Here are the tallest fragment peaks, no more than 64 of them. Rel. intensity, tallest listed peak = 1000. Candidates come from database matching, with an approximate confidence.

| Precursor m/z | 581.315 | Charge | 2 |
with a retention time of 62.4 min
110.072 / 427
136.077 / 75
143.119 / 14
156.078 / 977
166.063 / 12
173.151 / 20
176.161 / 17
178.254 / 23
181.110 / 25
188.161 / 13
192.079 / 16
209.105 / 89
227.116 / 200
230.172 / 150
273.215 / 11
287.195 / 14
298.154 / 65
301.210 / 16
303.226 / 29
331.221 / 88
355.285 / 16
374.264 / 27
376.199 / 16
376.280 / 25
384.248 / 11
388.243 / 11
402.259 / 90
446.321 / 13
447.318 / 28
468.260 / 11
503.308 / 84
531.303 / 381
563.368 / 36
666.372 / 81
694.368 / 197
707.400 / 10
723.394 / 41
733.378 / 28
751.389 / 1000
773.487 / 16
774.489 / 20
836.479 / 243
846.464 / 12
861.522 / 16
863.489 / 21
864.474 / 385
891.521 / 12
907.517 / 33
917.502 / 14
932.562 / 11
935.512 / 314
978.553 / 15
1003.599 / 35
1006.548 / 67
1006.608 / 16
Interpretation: [TMT6plex]-TAEYGIAAH
Probability: 0.99
Molecular formula: C49[13C]4H81N12[15N]O16
Backbone bonds with an ion: 8 of 8
Source protein: GTP diphosphokinase (Dhaf_3609, B8FQT9)
Position in protein: 328-336
Protein's organism: Desulfitobacterium hafniense
Cleavage: one end was not made by the enzyme
Order not shown by the fragments: none
Peak assignments:
b5 751.389
y1 156.078
imm(H) 110.072
b6 864.474
b3 531.303
b7 935.512
a6 836.479
y2 227.116
b4 694.368
whole tag 230.172
b2 402.259
y2-H2O 209.105
b1 331.221
a3 503.308
a4 666.372
imm(Y) 136.077
b8 1006.548
y3 298.154
a5 723.394
a7 907.517
a1 303.226
b5-H2O 733.378
a2 374.264
a8 978.553
b7-H2O 917.502
b6-H2O 846.464
y5 468.260
b2-H2O 384.248

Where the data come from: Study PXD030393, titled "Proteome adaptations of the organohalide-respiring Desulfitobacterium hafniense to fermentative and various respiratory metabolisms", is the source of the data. The origin of the sample is Desulfitobacterium hafniense DCB-2. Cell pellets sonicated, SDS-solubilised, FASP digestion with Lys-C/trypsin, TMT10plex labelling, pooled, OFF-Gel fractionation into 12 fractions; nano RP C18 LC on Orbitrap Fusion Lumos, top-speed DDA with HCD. Recorded for this sample: strain: DCB-2; material: cells; extract: OFF-Gel peptide fraction; fraction: 05. The protease here was trypsin. MS2 spectra: HCD, acquired on Orbitrap Fusion Lumos.